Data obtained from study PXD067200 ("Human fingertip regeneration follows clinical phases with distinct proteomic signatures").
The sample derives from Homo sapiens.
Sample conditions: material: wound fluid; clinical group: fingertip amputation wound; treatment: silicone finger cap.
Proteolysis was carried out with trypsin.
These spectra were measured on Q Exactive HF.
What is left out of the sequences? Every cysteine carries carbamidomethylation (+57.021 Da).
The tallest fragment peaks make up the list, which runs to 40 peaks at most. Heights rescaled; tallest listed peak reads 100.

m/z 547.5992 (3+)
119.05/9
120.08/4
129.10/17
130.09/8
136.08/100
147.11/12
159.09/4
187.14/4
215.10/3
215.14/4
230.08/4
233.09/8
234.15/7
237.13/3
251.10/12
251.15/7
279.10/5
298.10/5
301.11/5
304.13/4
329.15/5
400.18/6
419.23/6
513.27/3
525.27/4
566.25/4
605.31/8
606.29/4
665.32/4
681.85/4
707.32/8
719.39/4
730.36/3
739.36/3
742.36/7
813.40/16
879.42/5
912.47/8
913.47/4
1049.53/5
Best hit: YS(fo)AELHVAHWNSAK
Reliability: uncertain
Peak assignments:
y1+ +K: 147.11
y4+ +NSA: 419.23
y5+ +W: 605.31
y6+ +H: 742.36
y7+ +A: 813.40
y8+ +V: 912.47
y9+ +H: 1049.53
y9++: 525.27
y12++ +AEL: 681.85
y13++ +S(fo): 739.36
b2+ +YS(fo): 279.10
y1-H2O+: 129.10
y1-NH3+: 130.09
y13-H2O++: 730.36
a2+: 251.10
int HV: 237.13
int LH: 251.15
Y immonium: 136.08
W immonium: 159.09